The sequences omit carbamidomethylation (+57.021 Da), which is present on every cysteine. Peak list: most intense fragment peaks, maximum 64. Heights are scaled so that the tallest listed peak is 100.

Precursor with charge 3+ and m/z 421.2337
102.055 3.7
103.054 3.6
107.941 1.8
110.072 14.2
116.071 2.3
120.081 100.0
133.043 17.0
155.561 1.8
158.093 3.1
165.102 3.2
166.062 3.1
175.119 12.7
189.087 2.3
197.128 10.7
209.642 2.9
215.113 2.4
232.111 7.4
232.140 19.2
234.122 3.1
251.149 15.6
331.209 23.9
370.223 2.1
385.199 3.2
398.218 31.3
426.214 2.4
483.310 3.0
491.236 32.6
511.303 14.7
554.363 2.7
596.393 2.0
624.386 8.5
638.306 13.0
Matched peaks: immonium H at 110.072, immonium F at 120.081, immonium C(cam) at 133.043, y1-NH3 at 158.093, y1 at 175.119, y2-NH3 at 215.113, y2 at 232.140, b2 at 251.149, y3 at 331.209, a3 at 370.223, b3 at 398.218, a4 at 483.310, y4 at 491.236, b4 at 511.303, a5 at 596.393, b5 at 624.386, y5 at 638.306
Top candidate: IHFLIFCVGR
Confidence in the match: 99%
Competing matches: none
Formula: C60H92N16O12S
Intensity explained: 85%
Backbone bonds with an ion: 8 of 9
Source protein: Prostaglandin E synthase (PTGES, A0A674GS13)
Neutral mass: 1260.679 Da

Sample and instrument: In terms of species, the sample is from Taeniopygia guttata. Conditions of this sample: run type: fraction series; extract: RIPA buffer protein extract, SDS-PAGE in-gel tryptic digest. The digesting enzyme was trypsin. How were the spectra acquired? On Q Exactive, using HCD.